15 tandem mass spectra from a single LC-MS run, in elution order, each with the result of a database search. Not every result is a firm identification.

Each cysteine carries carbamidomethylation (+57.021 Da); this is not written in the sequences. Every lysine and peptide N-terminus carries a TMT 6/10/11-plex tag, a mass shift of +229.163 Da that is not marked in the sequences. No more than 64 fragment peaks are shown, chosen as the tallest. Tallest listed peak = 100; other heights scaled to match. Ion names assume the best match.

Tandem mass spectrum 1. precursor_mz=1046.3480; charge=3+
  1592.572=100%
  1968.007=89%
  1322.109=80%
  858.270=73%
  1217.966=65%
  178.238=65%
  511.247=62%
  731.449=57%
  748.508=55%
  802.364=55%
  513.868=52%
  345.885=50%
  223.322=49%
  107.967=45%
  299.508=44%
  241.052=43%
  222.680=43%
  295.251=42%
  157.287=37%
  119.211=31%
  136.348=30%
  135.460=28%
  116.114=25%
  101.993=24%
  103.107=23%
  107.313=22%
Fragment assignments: no assignments
Proposed sequence: no reliable match

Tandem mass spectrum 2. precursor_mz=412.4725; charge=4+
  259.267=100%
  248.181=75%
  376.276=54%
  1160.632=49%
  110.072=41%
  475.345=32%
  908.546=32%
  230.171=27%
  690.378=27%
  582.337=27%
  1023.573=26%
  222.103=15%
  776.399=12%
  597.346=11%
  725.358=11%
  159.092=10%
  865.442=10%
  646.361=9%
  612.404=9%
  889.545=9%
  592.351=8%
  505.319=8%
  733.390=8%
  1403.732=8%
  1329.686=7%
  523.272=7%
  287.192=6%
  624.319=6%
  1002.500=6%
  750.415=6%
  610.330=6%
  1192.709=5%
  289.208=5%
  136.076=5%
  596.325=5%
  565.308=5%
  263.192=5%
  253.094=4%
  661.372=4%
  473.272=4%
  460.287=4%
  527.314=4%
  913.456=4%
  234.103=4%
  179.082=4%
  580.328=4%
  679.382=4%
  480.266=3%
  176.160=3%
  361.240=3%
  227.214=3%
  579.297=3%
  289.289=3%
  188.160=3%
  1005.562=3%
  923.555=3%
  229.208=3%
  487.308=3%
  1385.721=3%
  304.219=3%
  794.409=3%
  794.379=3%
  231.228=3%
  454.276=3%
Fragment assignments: no assignments
Proposed sequence: no confident match

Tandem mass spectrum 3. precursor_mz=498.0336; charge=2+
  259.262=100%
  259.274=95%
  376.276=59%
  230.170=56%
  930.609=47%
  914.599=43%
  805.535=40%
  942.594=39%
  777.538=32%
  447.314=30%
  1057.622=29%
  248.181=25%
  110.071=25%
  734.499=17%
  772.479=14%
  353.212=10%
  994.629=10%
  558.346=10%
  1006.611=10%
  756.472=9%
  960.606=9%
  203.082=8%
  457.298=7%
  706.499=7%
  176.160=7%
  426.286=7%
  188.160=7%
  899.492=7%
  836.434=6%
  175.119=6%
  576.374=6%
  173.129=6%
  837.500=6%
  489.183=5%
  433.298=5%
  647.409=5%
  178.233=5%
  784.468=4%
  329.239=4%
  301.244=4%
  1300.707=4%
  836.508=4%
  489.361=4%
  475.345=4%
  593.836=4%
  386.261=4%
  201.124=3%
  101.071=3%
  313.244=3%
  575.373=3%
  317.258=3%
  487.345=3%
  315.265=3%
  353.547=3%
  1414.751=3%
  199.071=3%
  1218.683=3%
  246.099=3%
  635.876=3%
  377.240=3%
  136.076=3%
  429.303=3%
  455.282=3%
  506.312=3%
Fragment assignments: no assignments
Proposed sequence: not identified

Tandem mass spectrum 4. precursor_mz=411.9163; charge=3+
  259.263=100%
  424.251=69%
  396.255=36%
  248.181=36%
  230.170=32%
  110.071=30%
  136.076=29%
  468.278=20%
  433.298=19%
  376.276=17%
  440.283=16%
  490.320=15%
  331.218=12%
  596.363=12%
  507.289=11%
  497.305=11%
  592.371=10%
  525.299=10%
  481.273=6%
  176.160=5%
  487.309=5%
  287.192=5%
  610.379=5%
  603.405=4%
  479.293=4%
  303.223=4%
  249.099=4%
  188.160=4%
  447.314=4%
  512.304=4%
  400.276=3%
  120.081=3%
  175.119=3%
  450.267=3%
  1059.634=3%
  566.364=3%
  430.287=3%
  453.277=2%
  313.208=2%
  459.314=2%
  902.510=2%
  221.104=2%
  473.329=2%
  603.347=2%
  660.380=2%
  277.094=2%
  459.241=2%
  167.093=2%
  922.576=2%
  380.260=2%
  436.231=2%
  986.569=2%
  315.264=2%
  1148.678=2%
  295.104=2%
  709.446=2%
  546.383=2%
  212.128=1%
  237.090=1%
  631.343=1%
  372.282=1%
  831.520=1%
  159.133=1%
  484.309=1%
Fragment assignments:
* 110.07 = imm H
* 136.08 = imm Y
* 230.17 = cleaved tag
* 287.19 = b1
* 372.28 = a2
* 376.28 = y1
* 400.28 = b2
* 430.29 = y2-NH3
* 447.31 = y2
* 459.31 = a3
* 487.31 = b3
* 592.37 = y3-H2O
* 610.38 = y3
Proposed sequence: GLSHYAK, moderate, 80% / something else, very low, 20%

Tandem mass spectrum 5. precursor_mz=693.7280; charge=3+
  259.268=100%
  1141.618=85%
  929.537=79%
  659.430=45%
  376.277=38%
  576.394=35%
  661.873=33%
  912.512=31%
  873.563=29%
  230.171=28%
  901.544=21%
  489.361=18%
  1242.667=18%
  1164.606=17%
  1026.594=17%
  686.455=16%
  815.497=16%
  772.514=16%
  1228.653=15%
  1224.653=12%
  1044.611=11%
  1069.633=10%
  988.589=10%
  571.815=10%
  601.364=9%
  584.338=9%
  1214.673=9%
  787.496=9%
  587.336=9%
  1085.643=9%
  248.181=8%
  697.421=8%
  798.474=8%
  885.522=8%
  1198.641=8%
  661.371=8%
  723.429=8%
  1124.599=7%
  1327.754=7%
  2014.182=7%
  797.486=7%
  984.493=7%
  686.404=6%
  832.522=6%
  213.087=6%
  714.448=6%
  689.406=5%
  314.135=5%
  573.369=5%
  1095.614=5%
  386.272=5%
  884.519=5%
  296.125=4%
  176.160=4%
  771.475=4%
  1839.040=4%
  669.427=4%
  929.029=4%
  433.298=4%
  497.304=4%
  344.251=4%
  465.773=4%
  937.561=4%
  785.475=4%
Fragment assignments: no assignments
Proposed sequence: unassigned

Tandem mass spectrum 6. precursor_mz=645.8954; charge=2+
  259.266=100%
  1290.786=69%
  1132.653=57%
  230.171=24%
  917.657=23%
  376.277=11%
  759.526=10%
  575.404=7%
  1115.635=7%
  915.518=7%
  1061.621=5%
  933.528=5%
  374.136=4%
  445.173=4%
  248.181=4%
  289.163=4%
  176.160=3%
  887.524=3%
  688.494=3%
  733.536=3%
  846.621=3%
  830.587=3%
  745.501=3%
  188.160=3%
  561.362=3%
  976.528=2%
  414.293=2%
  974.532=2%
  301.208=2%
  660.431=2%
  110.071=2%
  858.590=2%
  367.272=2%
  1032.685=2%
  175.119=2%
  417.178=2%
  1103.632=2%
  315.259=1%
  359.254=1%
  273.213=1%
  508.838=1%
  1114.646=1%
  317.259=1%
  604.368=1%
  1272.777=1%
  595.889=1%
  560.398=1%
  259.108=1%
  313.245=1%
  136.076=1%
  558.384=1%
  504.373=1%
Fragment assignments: no assignments
Proposed sequence: unidentified

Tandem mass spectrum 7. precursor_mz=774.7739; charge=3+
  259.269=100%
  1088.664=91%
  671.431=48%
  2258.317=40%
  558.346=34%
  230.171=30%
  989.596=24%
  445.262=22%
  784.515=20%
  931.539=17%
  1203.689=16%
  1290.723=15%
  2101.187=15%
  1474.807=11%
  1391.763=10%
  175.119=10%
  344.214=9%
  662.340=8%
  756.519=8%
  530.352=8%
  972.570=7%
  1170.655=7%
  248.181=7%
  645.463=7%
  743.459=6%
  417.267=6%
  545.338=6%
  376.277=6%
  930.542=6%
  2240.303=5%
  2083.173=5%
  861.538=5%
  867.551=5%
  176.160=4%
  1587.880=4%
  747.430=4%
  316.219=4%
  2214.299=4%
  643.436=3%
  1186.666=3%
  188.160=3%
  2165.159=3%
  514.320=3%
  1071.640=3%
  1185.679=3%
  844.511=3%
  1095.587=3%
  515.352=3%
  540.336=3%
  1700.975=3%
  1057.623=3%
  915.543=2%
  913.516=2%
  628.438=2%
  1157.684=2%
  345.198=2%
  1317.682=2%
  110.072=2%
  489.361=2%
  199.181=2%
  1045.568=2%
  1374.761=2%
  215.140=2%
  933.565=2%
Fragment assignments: no assignments
Proposed sequence: not identified

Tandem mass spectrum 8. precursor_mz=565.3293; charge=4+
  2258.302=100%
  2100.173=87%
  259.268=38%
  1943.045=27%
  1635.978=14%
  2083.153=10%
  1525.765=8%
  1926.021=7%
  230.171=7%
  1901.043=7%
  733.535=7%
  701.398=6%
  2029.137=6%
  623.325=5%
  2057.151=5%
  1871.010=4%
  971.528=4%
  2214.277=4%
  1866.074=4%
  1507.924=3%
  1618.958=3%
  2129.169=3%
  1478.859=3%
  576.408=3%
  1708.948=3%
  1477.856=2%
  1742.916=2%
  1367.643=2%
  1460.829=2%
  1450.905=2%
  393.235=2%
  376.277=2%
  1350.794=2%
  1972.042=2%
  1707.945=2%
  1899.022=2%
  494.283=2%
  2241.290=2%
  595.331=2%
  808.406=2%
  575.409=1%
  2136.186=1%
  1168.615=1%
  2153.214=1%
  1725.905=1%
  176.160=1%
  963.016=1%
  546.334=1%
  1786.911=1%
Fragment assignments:
* 230.17 = cleaved tag
* 376.28 = y1
* 393.24 = b1
* 494.28 = b2
* 595.33 = a3
* 623.33 = b3
* 733.54 = y2
* 1618.96 = y10-NH3
* 1866.07 = y12
* 2258.30 = precursor
Proposed sequence: YTENGRFVSELKK, low, 40% / something else, low, 60%

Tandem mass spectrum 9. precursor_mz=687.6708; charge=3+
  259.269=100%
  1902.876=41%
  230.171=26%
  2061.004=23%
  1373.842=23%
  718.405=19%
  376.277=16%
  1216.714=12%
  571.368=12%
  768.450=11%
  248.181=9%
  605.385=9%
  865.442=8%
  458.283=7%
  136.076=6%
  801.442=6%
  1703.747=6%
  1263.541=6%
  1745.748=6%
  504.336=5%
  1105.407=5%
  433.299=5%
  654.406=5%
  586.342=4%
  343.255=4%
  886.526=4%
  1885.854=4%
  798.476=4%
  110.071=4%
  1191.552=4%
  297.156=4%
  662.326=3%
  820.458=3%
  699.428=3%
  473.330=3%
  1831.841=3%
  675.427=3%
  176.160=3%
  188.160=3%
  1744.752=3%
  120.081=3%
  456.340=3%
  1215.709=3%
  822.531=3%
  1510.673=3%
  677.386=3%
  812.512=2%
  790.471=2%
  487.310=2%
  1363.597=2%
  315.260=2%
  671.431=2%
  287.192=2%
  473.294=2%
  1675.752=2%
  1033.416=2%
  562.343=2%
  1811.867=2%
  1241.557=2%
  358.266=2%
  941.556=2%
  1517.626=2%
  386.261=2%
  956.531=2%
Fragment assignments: no assignments
Proposed sequence: unknown
Several fragments fit a peptide of similar m/z: LDQILEGK (2+), giving y1 376.28, y2 433.30, b2 458.28, y3 562.34, b3 586.34, y4 675.43, b4 699.43, b5 812.51, b6 941.56

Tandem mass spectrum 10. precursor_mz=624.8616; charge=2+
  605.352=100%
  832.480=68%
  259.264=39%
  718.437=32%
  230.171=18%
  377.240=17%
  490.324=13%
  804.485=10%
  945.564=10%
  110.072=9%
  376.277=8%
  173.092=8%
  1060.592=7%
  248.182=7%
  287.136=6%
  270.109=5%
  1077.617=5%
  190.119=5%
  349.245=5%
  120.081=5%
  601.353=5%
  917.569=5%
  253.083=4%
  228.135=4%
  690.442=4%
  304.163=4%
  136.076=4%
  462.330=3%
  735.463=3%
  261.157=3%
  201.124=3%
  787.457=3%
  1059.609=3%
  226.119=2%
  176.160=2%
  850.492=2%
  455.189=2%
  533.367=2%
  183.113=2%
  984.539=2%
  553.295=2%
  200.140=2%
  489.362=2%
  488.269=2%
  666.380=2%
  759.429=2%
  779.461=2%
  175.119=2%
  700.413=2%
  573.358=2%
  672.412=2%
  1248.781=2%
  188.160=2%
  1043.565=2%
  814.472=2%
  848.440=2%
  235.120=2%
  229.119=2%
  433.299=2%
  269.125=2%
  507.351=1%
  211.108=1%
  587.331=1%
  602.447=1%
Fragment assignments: no assignments
Proposed sequence: no peptide assigned

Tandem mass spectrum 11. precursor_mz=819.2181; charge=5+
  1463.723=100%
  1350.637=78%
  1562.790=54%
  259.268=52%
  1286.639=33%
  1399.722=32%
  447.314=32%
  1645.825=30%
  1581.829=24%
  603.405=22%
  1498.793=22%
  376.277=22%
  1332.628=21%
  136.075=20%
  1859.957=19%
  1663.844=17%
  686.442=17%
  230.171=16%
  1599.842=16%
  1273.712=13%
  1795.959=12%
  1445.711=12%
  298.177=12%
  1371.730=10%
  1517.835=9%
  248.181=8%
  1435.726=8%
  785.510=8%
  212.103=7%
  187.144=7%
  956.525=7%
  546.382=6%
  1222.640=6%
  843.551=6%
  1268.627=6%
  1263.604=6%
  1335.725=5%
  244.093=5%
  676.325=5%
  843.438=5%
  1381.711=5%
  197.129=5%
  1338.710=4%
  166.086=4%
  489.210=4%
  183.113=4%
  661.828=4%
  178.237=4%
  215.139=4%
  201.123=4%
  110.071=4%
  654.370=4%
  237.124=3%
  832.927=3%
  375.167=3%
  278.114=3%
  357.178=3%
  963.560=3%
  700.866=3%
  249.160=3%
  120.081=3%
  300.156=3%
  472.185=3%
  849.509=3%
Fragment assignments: no assignments
Proposed sequence: unknown

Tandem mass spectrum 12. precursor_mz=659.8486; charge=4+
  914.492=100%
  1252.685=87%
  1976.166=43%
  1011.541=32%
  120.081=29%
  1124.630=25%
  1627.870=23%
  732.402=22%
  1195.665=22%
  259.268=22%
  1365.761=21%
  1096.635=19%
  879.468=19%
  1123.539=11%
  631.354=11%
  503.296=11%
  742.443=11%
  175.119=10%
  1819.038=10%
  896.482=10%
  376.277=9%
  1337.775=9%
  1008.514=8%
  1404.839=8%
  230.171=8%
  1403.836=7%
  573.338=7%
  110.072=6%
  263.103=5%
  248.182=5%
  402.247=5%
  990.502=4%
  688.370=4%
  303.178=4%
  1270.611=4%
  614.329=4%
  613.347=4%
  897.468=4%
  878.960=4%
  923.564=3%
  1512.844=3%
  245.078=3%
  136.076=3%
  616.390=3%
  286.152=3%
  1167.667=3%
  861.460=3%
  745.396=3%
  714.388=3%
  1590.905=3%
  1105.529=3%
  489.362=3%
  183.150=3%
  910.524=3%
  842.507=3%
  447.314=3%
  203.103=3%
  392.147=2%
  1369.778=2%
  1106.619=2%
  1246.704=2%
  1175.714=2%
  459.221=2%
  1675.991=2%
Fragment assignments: no assignments
Proposed sequence: unidentified

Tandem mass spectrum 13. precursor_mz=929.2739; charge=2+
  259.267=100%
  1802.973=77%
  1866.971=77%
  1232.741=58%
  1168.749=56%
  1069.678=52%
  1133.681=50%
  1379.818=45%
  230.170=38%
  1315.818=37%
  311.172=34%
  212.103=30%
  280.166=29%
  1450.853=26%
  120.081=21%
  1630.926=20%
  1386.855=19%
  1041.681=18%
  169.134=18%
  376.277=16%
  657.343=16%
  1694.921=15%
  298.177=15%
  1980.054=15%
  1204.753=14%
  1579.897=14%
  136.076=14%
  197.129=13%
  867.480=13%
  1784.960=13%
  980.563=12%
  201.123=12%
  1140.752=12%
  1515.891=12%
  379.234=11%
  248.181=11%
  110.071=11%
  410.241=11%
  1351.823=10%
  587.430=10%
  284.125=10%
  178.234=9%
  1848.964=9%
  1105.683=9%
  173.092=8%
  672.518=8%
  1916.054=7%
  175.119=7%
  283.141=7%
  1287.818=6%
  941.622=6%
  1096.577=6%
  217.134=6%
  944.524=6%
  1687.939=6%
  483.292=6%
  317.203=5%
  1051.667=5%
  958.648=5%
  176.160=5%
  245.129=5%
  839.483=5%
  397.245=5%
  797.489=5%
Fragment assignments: no assignments
Proposed sequence: none found

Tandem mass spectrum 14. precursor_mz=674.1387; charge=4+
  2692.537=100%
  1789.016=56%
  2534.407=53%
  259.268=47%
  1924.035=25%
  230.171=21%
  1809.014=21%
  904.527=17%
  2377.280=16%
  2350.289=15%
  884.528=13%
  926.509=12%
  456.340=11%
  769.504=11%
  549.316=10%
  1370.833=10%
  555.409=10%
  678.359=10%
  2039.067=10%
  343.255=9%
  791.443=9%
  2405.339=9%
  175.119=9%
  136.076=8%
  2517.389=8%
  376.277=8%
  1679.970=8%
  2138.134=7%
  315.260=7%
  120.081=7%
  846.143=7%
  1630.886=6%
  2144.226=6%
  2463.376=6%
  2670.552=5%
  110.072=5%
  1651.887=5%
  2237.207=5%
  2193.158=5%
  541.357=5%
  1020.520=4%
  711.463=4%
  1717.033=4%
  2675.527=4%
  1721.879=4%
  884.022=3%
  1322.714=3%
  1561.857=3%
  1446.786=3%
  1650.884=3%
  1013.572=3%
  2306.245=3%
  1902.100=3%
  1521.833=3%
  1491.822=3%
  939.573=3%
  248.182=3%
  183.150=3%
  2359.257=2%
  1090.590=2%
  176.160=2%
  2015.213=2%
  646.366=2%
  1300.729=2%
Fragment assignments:
* 136.08 = imm Y
* 230.17 = cleaved tag
* 376.28 = y1
* 555.41 = b3
* 769.50 = b5
* 884.53 = b6
* 1013.57 = b7
* 1020.52 = y15++
Proposed sequence: VLIVDDEM(ox)LARDELAYLLK, low, 40% / something else, low, 60%

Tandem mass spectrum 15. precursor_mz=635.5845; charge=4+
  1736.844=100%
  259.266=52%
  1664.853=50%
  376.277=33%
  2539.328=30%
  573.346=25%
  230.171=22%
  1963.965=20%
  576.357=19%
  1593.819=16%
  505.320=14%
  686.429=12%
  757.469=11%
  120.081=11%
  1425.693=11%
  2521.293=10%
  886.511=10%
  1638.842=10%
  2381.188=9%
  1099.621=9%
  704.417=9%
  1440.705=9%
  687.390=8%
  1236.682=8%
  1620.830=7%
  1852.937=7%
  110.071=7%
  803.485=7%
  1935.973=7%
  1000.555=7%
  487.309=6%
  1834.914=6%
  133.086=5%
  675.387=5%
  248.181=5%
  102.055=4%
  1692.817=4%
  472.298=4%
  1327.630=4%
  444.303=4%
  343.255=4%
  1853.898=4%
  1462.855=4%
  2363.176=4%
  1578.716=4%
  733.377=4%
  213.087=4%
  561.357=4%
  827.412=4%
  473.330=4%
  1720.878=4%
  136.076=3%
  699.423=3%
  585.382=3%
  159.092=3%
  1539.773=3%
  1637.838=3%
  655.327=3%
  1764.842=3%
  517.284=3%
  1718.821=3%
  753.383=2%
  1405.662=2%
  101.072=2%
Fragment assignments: no assignments
Proposed sequence: not identified

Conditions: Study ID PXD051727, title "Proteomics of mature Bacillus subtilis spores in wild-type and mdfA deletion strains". Sample source (organism): Bacillus subtilis PY79. Recorded for this sample: strain: PY79; material: mature spores; extract: high pH reversed-phase peptide fraction; fraction: 5. Protease: trypsin. Acquisition instrument: Orbitrap Fusion.